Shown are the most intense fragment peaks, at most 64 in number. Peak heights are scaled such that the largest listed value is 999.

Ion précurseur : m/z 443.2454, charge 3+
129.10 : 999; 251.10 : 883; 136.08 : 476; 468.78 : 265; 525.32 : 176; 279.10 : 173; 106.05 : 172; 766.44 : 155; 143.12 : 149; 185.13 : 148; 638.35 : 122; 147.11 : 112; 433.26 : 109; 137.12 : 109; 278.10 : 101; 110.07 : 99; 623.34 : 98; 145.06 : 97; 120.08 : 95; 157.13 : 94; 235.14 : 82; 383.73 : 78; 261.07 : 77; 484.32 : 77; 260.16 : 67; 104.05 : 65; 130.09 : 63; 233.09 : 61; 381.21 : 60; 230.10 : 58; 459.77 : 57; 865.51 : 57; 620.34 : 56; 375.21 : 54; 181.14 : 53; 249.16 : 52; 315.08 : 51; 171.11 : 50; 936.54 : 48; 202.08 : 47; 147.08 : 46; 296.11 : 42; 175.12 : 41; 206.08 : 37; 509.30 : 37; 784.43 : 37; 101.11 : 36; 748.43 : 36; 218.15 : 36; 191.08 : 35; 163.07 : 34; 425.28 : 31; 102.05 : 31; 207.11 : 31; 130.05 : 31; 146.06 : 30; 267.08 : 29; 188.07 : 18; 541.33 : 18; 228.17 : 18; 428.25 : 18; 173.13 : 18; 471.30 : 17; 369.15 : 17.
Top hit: DYIAVKEKYAK
Chance of being right: 99%
Elemental formula: C62H98N14O18
Monoisotopic mass: 1326.7184 Da
Precursor error: -3.0 ppm
Backbone bonds with an ion: 9 of 10
Measured neutral mass: 1326.714 Da
Peak assignments: 101.11 (imm(K)) | 102.05 (imm(E)) | 129.10 (y1-18) | 130.09 (y1-17) | 136.08 (imm(Y)) | 143.12 (int AV-28) | 147.11 (y1) | 157.13 (int IA-28) | 171.11 (int AV) | 185.13 (int IA) | 218.15 (y2) | 228.17 (int VK) | 251.10 (a2) | 279.10 (b2) | 375.21 (y6-17^2) | 381.21 (y3) | 383.73 (y6^2) | 428.25 (int AVKE) | 433.26 (y7^2) | 459.77 (y8-18^2) | 468.78 (y8^2) | 509.30 (y4) | 525.32 (y9^2) | 620.34 (y5-18) | 638.35 (y5) | 748.43 (y6-18) | 766.44 (y6) | 865.51 (y7) | 936.54 (y8)

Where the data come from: Species of origin: Homo sapiens. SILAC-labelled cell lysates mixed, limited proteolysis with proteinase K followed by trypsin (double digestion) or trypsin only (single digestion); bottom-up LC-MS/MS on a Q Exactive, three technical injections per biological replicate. Fragmented by HCD.